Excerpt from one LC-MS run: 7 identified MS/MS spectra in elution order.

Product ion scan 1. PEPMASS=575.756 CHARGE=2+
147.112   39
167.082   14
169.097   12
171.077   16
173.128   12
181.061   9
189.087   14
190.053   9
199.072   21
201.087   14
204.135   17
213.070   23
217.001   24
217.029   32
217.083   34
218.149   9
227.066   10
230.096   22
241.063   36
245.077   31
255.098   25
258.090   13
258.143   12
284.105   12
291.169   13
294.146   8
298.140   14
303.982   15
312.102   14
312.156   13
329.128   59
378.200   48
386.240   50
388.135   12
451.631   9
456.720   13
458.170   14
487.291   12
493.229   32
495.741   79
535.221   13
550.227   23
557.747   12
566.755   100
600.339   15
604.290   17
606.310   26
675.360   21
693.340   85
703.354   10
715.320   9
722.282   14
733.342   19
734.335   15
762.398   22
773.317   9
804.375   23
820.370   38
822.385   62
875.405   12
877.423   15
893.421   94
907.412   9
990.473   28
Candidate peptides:
1. C(cam)PAESIDSSGK (confidence 0.99)
Calculated mass: 1149.4972 Da | Organism: Bos taurus | Order not shown by the fragments: none
Marked peaks:
147.112   39 [y1]
167.082   14 [unassigned]
169.097   12 [int PA]
171.077   16 [unassigned]
173.128   12 [unassigned]
181.061   9 [unassigned]
189.087   14 [int ES-CO]
190.053   9 [unassigned]
199.072   21 [int ES-H2O]
201.087   14 [int AE]
204.135   17 [y2]
213.070   23 [unassigned]
217.001   24 [unassigned]
217.029   32 [unassigned]
217.083   34 [int ES]
218.149   9 [unassigned]
227.066   10 [unassigned]
230.096   22 [a2]
241.063   36 [unassigned]
245.077   31 [unassigned]
255.098   25 [unassigned]
258.090   13 [b2]
258.143   12 [unassigned]
284.105   12 [unassigned]
291.169   13 [y3]
294.146   8 [unassigned]
298.140   14 [int PAE]
303.982   15 [unassigned]
312.102   14 [unassigned]
312.156   13 [unassigned]
329.128   59 [b3]
378.200   48 [y4]
386.240   50 [unassigned]
388.135   12 [unassigned]
451.631   9 [unassigned]
456.720   13 [unassigned]
458.170   14 [b4]
487.291   12 [unassigned]
493.229   32 [y5]
495.741   79 [y10^2]
535.221   13 [unassigned]
550.227   23 [unassigned]
557.747   12 [unassigned]
566.755   100 [prec-H2O^2]
600.339   15 [unassigned]
604.290   17 [unassigned]
606.310   26 [y6]
675.360   21 [unassigned]
693.340   85 [y7]
703.354   10 [unassigned]
715.320   9 [unassigned]
722.282   14 [unassigned]
733.342   19 [unassigned]
734.335   15 [unassigned]
762.398   22 [unassigned]
773.317   9 [b7]
804.375   23 [y8-H2O]
820.370   38 [unassigned]
822.385   62 [y8]
875.405   12 [y9-H2O]
877.423   15 [unassigned]
893.421   94 [y9]
907.412   9 [unassigned]
990.473   28 [y10]

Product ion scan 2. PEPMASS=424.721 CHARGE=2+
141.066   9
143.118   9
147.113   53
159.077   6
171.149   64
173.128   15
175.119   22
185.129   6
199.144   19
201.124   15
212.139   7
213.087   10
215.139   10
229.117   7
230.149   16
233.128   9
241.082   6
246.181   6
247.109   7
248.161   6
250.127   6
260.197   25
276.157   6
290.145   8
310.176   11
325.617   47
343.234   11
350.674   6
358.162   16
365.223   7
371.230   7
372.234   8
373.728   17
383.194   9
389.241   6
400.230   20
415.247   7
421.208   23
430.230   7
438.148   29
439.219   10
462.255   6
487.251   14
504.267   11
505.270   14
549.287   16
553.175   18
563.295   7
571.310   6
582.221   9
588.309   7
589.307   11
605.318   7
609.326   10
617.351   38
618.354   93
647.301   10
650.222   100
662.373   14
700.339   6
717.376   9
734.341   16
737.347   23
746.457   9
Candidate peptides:
1. ADLSSEVK (confidence 0.90)
Calculated mass: 847.4287 Da | Organism: Bos taurus | Order not shown by the fragments: A1-D2, S5-E6
Marked peaks:
141.066   9 [unassigned]
143.118   9 [unassigned]
147.113   53 [y1]
159.077   6 [a2]
171.149   64 [unassigned]
173.128   15 [unassigned]
175.119   22 [unassigned]
185.129   6 [unassigned]
199.144   19 [unassigned]
201.124   15 [unassigned]
212.139   7 [unassigned]
213.087   10 [unassigned]
215.139   10 [unassigned]
229.117   7 [unassigned]
230.149   16 [unassigned]
233.128   9 [unassigned]
241.082   6 [unassigned]
246.181   6 [y2]
247.109   7 [unassigned]
248.161   6 [unassigned]
250.127   6 [unassigned]
260.197   25 [unassigned]
276.157   6 [unassigned]
290.145   8 [unassigned]
310.176   11 [unassigned]
325.617   47 [unassigned]
343.234   11 [unassigned]
350.674   6 [unassigned]
358.162   16 [unassigned]
365.223   7 [unassigned]
371.230   7 [unassigned]
372.234   8 [unassigned]
373.728   17 [unassigned]
383.194   9 [unassigned]
389.241   6 [unassigned]
400.230   20 [unassigned]
415.247   7 [unassigned]
421.208   23 [unassigned]
430.230   7 [unassigned]
438.148   29 [unassigned]
439.219   10 [unassigned]
462.255   6 [y4]
487.251   14 [unassigned]
504.267   11 [unassigned]
505.270   14 [unassigned]
549.287   16 [y5]
553.175   18 [unassigned]
563.295   7 [unassigned]
571.310   6 [unassigned]
582.221   9 [unassigned]
588.309   7 [unassigned]
589.307   11 [unassigned]
605.318   7 [unassigned]
609.326   10 [unassigned]
617.351   38 [unassigned]
618.354   93 [unassigned]
647.301   10 [unassigned]
650.222   100 [unassigned]
662.373   14 [y6]
700.339   6 [unassigned]
717.376   9 [unassigned]
734.341   16 [unassigned]
737.347   23 [unassigned]
746.457   9 [unassigned]

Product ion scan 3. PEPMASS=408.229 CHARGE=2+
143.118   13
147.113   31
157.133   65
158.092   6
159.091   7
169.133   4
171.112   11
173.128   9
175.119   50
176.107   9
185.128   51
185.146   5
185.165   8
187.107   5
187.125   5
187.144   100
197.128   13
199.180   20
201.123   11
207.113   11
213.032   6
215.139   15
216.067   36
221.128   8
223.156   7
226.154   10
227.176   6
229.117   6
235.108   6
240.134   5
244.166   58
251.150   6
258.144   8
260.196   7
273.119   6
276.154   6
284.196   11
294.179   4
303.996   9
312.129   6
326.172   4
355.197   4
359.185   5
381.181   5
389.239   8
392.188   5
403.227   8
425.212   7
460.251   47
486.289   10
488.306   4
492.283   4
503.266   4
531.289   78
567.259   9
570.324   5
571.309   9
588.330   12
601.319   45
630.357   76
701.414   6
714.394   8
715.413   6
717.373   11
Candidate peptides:
1. TLDLEPK (confidence 0.98)
Calculated mass: 814.4436 Da | Organism: Bos taurus | Order not shown by the fragments: T1-L2, L4-E5
Marked peaks:
143.118   13 [unassigned]
147.113   31 [y1]
157.133   65 [unassigned]
158.092   6 [unassigned]
159.091   7 [unassigned]
169.133   4 [unassigned]
171.112   11 [unassigned]
173.128   9 [unassigned]
175.119   50 [unassigned]
176.107   9 [unassigned]
185.128   51 [unassigned]
185.146   5 [unassigned]
185.165   8 [unassigned]
187.107   5 [unassigned]
187.125   5 [unassigned]
187.144   100 [a2]
197.128   13 [b2-H2O]
199.180   20 [unassigned]
201.123   11 [unassigned]
207.113   11 [unassigned]
213.032   6 [unassigned]
215.139   15 [b2]
216.067   36 [unassigned]
221.128   8 [unassigned]
223.156   7 [unassigned]
226.154   10 [y2-H2O]
227.176   6 [unassigned]
229.117   6 [unassigned]
235.108   6 [unassigned]
240.134   5 [unassigned]
244.166   58 [y2]
251.150   6 [unassigned]
258.144   8 [unassigned]
260.196   7 [unassigned]
273.119   6 [unassigned]
276.154   6 [unassigned]
284.196   11 [unassigned]
294.179   4 [unassigned]
303.996   9 [unassigned]
312.129   6 [unassigned]
326.172   4 [unassigned]
355.197   4 [y3-H2O]
359.185   5 [unassigned]
381.181   5 [unassigned]
389.239   8 [unassigned]
392.188   5 [unassigned]
403.227   8 [unassigned]
425.212   7 [unassigned]
460.251   47 [unassigned]
486.289   10 [y4]
488.306   4 [unassigned]
492.283   4 [unassigned]
503.266   4 [unassigned]
531.289   78 [unassigned]
567.259   9 [unassigned]
570.324   5 [unassigned]
571.309   9 [unassigned]
588.330   12 [unassigned]
601.319   45 [y5]
630.357   76 [unassigned]
701.414   6 [unassigned]
714.394   8 [unassigned]
715.413   6 [unassigned]
717.373   11 [unassigned]

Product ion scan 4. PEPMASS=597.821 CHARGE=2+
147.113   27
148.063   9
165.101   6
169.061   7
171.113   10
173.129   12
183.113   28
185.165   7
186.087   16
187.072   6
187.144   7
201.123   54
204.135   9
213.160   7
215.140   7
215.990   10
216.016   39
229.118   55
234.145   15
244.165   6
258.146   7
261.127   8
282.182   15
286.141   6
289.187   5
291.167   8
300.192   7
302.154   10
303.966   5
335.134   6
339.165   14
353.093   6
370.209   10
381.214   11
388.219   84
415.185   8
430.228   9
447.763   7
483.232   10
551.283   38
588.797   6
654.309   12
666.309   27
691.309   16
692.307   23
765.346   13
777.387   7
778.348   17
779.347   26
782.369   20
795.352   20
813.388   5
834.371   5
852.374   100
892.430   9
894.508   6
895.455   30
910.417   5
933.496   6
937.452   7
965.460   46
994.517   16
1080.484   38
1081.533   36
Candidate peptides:
1. ISVLQNTYEK (confidence 0.99)
Calculated mass: 1193.6292 Da | Organism: Bos taurus | Order not shown by the fragments: I1-S2, N6-E9
Marked peaks:
147.113   27 [y1]
148.063   9 [unassigned]
165.101   6 [unassigned]
169.061   7 [unassigned]
171.113   10 [unassigned]
173.129   12 [a2]
183.113   28 [b2-H2O]
185.165   7 [unassigned]
186.087   16 [unassigned]
187.072   6 [unassigned]
187.144   7 [unassigned]
201.123   54 [b2]
204.135   9 [unassigned]
213.160   7 [unassigned]
215.140   7 [unassigned]
215.990   10 [unassigned]
216.016   39 [unassigned]
229.118   55 [unassigned]
234.145   15 [unassigned]
244.165   6 [unassigned]
258.146   7 [y2-H2O]
261.127   8 [unassigned]
282.182   15 [b3-H2O]
286.141   6 [unassigned]
289.187   5 [unassigned]
291.167   8 [unassigned]
300.192   7 [b3]
302.154   10 [unassigned]
303.966   5 [unassigned]
335.134   6 [unassigned]
339.165   14 [unassigned]
353.093   6 [unassigned]
370.209   10 [unassigned]
381.214   11 [unassigned]
388.219   84 [unassigned]
415.185   8 [unassigned]
430.228   9 [unassigned]
447.763   7 [unassigned]
483.232   10 [unassigned]
551.283   38 [unassigned]
588.797   6 [unassigned]
654.309   12 [y5]
666.309   27 [unassigned]
691.309   16 [unassigned]
692.307   23 [unassigned]
765.346   13 [y6-NH3]
777.387   7 [unassigned]
778.348   17 [unassigned]
779.347   26 [unassigned]
782.369   20 [y6]
795.352   20 [unassigned]
813.388   5 [unassigned]
834.371   5 [unassigned]
852.374   100 [unassigned]
892.430   9 [unassigned]
894.508   6 [unassigned]
895.455   30 [y7]
910.417   5 [unassigned]
933.496   6 [unassigned]
937.452   7 [unassigned]
965.460   46 [unassigned]
994.517   16 [y8]
1080.484   38 [unassigned]
1081.533   36 [unassigned]

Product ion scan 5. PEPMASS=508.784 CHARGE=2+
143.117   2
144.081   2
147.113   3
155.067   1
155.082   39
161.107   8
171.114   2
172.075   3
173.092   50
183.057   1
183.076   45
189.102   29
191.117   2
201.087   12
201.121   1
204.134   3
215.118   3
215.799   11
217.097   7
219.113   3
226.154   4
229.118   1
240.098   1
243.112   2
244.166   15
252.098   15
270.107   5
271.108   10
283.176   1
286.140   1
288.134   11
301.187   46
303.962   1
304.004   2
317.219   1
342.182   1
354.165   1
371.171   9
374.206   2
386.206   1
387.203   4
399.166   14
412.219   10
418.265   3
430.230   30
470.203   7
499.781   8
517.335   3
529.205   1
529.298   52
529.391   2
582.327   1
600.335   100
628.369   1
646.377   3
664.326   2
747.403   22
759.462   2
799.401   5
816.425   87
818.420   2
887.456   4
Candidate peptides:
1. QEIEVTLGK (confidence 0.90)
Calculated mass: 1015.5550 Da | Organism: Bos taurus | Order not shown by the fragments: Q1-E2
Marked peaks:
143.117   2 [unassigned]
144.081   2 [unassigned]
147.113   3 [y1]
155.067   1 [unassigned]
155.082   39 [unassigned]
161.107   8 [unassigned]
171.114   2 [unassigned]
172.075   3 [unassigned]
173.092   50 [unassigned]
183.057   1 [unassigned]
183.076   45 [unassigned]
189.102   29 [unassigned]
191.117   2 [unassigned]
201.087   12 [unassigned]
201.121   1 [y4-NH3^2]
204.134   3 [y2]
215.118   3 [unassigned]
215.799   11 [unassigned]
217.097   7 [unassigned]
219.113   3 [unassigned]
226.154   4 [unassigned]
229.118   1 [unassigned]
240.098   1 [b2-H2O]
243.112   2 [unassigned]
244.166   15 [unassigned]
252.098   15 [unassigned]
270.107   5 [unassigned]
271.108   10 [unassigned]
283.176   1 [unassigned]
286.140   1 [unassigned]
288.134   11 [unassigned]
301.187   46 [unassigned]
303.962   1 [unassigned]
304.004   2 [unassigned]
317.219   1 [y3]
342.182   1 [unassigned]
354.165   1 [b3-NH3]
371.171   9 [unassigned]
374.206   2 [unassigned]
386.206   1 [unassigned]
387.203   4 [unassigned]
399.166   14 [unassigned]
412.219   10 [unassigned]
418.265   3 [y4]
430.230   30 [unassigned]
470.203   7 [unassigned]
499.781   8 [prec-H2O^2]
517.335   3 [y5]
529.205   1 [unassigned]
529.298   52 [unassigned]
529.391   2 [unassigned]
582.327   1 [unassigned]
600.335   100 [unassigned]
628.369   1 [y6-H2O]
646.377   3 [y6]
664.326   2 [unassigned]
747.403   22 [unassigned]
759.462   2 [y7]
799.401   5 [unassigned]
816.425   87 [unassigned]
818.420   2 [unassigned]
887.456   4 [unassigned]

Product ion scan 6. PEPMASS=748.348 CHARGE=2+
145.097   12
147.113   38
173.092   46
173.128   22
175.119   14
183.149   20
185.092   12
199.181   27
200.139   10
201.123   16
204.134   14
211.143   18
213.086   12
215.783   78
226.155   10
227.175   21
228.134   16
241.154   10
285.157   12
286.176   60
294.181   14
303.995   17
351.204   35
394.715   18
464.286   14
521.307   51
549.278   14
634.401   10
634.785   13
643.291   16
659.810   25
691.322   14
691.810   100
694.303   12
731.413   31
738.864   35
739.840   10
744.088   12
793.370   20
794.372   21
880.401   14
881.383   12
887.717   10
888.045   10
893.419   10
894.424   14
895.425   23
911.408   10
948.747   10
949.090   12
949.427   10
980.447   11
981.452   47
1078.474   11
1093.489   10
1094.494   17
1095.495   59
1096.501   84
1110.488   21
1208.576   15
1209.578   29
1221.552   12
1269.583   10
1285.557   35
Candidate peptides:
1. SLGQETMAESTWR (confidence 0.90)
Calculated mass: 1494.6773 Da | Organism: Bos taurus | Order not shown by the fragments: S1-L2, G3-Q4, M7-E9, S10-W12
Marked peaks:
145.097   12 [unassigned]
147.113   38 [unassigned]
173.092   46 [unassigned]
173.128   22 [a2]
175.119   14 [y1]
183.149   20 [unassigned]
185.092   12 [unassigned]
199.181   27 [unassigned]
200.139   10 [unassigned]
201.123   16 [b2]
204.134   14 [unassigned]
211.143   18 [unassigned]
213.086   12 [unassigned]
215.783   78 [unassigned]
226.155   10 [unassigned]
227.175   21 [unassigned]
228.134   16 [unassigned]
241.154   10 [unassigned]
285.157   12 [unassigned]
286.176   60 [unassigned]
294.181   14 [unassigned]
303.995   17 [unassigned]
351.204   35 [unassigned]
394.715   18 [unassigned]
464.286   14 [unassigned]
521.307   51 [unassigned]
549.278   14 [y4]
634.401   10 [unassigned]
634.785   13 [unassigned]
643.291   16 [unassigned]
659.810   25 [unassigned]
691.322   14 [unassigned]
691.810   100 [unassigned]
694.303   12 [unassigned]
731.413   31 [unassigned]
738.864   35 [unassigned]
739.840   10 [prec-NH3^2]
744.088   12 [unassigned]
793.370   20 [unassigned]
794.372   21 [unassigned]
880.401   14 [y7]
881.383   12 [unassigned]
887.717   10 [unassigned]
888.045   10 [unassigned]
893.419   10 [unassigned]
894.424   14 [unassigned]
895.425   23 [unassigned]
911.408   10 [unassigned]
948.747   10 [unassigned]
949.090   12 [unassigned]
949.427   10 [unassigned]
980.447   11 [unassigned]
981.452   47 [y8]
1078.474   11 [unassigned]
1093.489   10 [unassigned]
1094.494   17 [unassigned]
1095.495   59 [unassigned]
1096.501   84 [unassigned]
1110.488   21 [y9]
1208.576   15 [unassigned]
1209.578   29 [unassigned]
1221.552   12 [unassigned]
1269.583   10 [unassigned]
1285.557   35 [unassigned]

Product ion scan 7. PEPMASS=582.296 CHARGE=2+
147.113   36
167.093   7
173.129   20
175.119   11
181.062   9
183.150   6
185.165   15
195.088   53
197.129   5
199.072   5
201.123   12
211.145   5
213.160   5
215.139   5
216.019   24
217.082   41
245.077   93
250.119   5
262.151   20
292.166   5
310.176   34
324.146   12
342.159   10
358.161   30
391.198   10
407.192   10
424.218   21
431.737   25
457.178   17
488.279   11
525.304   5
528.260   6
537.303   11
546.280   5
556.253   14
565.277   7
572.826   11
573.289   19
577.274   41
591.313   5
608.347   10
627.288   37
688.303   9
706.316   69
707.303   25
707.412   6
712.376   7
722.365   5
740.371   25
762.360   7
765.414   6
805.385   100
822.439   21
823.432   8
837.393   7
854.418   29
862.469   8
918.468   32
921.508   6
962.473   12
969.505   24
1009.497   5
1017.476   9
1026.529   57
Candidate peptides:
1. HGFDVALNYK (confidence 0.99)
Calculated mass: 1162.5771 Da | Organism: Bos taurus | Order not shown by the fragments: none
Marked peaks:
147.113   36 [y1]
167.093   7 [a2]
173.129   20 [unassigned]
175.119   11 [unassigned]
181.062   9 [unassigned]
183.150   6 [unassigned]
185.165   15 [unassigned]
195.088   53 [b2]
197.129   5 [unassigned]
199.072   5 [unassigned]
201.123   12 [unassigned]
211.145   5 [unassigned]
213.160   5 [unassigned]
215.139   5 [unassigned]
216.019   24 [unassigned]
217.082   41 [unassigned]
245.077   93 [unassigned]
250.119   5 [unassigned]
262.151   20 [unassigned]
292.166   5 [y2-H2O]
310.176   34 [y2]
324.146   12 [b3-H2O]
342.159   10 [b3]
358.161   30 [unassigned]
391.198   10 [int LNY]
407.192   10 [y3-NH3]
424.218   21 [y3]
431.737   25 [unassigned]
457.178   17 [b4]
488.279   11 [unassigned]
525.304   5 [unassigned]
528.260   6 [a5]
537.303   11 [y4]
546.280   5 [unassigned]
556.253   14 [b5]
565.277   7 [unassigned]
572.826   11 [unassigned]
573.289   19 [prec-H2O^2]
577.274   41 [unassigned]
591.313   5 [y5-NH3]
608.347   10 [y5]
627.288   37 [b6]
688.303   9 [unassigned]
706.316   69 [unassigned]
707.303   25 [unassigned]
707.412   6 [y6]
712.376   7 [a7]
722.365   5 [b7-H2O]
740.371   25 [b7]
762.360   7 [unassigned]
765.414   6 [unassigned]
805.385   100 [unassigned]
822.439   21 [y7]
823.432   8 [unassigned]
837.393   7 [b8-NH3]
854.418   29 [b8]
862.469   8 [unassigned]
918.468   32 [unassigned]
921.508   6 [unassigned]
962.473   12 [unassigned]
969.505   24 [y8]
1009.497   5 [y9-NH3]
1017.476   9 [b9]
1026.529   57 [y9]

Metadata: The sample under study is from Bos taurus. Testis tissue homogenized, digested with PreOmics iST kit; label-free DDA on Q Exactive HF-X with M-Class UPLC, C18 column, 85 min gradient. Sample conditions: material: testes parenchyma. Digested with trypsin. Fragmentation used: HCD.